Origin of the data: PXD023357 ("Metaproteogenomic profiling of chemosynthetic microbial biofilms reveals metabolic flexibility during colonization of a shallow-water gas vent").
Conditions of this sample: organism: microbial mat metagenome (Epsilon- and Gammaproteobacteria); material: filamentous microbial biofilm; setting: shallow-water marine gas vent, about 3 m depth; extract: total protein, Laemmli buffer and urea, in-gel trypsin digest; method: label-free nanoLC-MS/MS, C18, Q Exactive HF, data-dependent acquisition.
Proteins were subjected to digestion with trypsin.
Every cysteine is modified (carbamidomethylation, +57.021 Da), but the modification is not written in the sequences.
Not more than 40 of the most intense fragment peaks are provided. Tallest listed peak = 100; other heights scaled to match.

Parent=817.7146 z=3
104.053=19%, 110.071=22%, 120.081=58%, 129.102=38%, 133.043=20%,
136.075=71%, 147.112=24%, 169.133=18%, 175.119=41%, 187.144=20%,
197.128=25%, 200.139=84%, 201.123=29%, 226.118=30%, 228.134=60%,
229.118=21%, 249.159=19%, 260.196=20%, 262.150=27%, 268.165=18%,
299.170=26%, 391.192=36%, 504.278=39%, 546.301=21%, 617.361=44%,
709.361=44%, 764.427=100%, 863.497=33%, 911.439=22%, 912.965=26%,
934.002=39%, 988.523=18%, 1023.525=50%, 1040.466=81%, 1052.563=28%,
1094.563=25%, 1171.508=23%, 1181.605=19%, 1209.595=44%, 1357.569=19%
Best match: REFLYSEDMADACVFLLESR
Estimated probability: 99%
Alternative assignments: none close
Modifications: only the fixed ones; Formula: C107H163N27O35S2; Mass error: -1.1 ppm; Matched intensity: 57%; Backbone bonds with an ion: 14 of 19; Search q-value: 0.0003; Precursor neutral mass: 2450.122 Da
What each peak is: y1 (175.119), y2 (262.150), y3 (391.192), y4 (504.278), y5 (617.361), y6 (764.427), y7 (863.497), y8 (1023.525), y9 (1094.563), y10 (1209.595), b4 (546.301), b5 (709.361), b8 (1040.466), b9 (1171.508), b11 (1357.569), immonium M (104.053), immonium F (120.081), immonium C(cam) (133.043), immonium Y (136.075)